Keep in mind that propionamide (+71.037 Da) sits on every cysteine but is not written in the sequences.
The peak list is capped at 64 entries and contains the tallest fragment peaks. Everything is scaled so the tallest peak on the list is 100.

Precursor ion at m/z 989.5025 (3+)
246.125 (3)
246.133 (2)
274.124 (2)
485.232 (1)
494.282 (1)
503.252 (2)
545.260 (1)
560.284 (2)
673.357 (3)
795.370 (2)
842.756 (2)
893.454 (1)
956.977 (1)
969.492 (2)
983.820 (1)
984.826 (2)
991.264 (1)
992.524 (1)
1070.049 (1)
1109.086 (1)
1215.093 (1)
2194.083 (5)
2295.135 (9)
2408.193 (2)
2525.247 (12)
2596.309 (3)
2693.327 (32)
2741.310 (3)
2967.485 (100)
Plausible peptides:
  CVPAPGAGASGGTSPSATQPNPAVFIFEHK 60%
  something else 40%
Precursor neutral mass: 2965.486 Da
Fragment matches:
246.13	a2
274.12	b2
560.28	y4
673.36	y5
795.37	b9
983.82	p-NH3+++
2525.25	y26
2596.31	y27
2693.33	y28
Probable second peptide in the scan: ILEM(ox)GITGPEGHALSRPEELEAEAVFR, 3+, precursor 989.84. Ions: b4 503.25, y20 2194.08, y21 2295.14, y25 2741.31

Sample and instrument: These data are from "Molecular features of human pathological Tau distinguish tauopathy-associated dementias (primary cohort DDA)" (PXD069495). Derived from Homo sapiens. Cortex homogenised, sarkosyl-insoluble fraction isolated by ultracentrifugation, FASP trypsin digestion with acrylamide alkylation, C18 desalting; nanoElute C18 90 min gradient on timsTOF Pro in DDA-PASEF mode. Proteins were digested with trypsin. Measurements were performed with timsTOF Pro as the instrument.